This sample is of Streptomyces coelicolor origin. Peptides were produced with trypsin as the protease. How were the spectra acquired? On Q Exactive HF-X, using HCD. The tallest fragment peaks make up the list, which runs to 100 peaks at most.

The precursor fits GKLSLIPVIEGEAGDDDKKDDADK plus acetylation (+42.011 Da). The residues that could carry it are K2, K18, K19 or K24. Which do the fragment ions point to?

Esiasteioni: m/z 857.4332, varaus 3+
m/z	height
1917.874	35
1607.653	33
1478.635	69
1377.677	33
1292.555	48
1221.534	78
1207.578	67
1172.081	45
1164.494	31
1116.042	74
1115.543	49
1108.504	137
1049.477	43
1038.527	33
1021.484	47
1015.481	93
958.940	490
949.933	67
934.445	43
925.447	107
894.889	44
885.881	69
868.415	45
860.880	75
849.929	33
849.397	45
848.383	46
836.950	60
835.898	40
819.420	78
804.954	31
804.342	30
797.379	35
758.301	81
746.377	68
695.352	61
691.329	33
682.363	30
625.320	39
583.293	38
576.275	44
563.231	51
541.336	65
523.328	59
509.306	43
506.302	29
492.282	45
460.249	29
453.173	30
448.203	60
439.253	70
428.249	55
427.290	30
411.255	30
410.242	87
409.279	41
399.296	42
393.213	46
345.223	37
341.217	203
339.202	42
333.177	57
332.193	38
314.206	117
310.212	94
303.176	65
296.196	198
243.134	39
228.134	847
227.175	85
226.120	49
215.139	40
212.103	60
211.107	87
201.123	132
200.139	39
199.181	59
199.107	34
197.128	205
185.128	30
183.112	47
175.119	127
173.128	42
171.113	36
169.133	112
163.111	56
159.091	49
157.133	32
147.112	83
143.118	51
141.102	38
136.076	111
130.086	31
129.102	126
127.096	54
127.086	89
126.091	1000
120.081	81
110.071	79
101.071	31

On the basis of b2 at 228.134, b3 at 341.217 and y18^2 at 958.940, the site that fits is K2, not K18. The assignment to K2 agrees with b2 at 228.134, b3 at 341.217 and y18^2 at 958.940, while the assignment to K19 does not. Fits K2, not K24: b2 at 228.134, b3 at 341.217 and y18^2 at 958.940. Assigned site K2: GK[Acetyl]LSLIPVIEGEAGDDDKKDDADK.

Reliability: secure
Peak assignments: y1 147.112, y3 333.177, y4 448.203, y5 563.231, y6 691.329, y7 819.420, y8 934.445, y9 1049.477, y10 1164.494, y11 1221.534, y12 1292.555, y14 1478.635, y15 1607.653, y15^2 804.342, y16^2 860.880, y18^2 958.940, y19^2 1015.481, y21^2 1115.543, y22^2 1172.081, b2 228.134, b3 341.217, b3^2 171.113, b4 428.249, b5 541.336, y1-H2O 129.102, y1-NH3 130.086, y18-H2O^2 949.933, b2-NH3 211.107, b4-H2O 410.242, b5-H2O 523.328, a2 200.139, int LSL-H2O 296.196, int IPV 310.212, int LSL 314.206, int LSLI 427.290, int PVIE 439.253, int PVIEGE 625.320, imm. K(ac)-NH3 126.091, imm. K(ac) 143.118, imm. K(ac)-NH3 M+1 127.096, y21^2 M+1 1116.042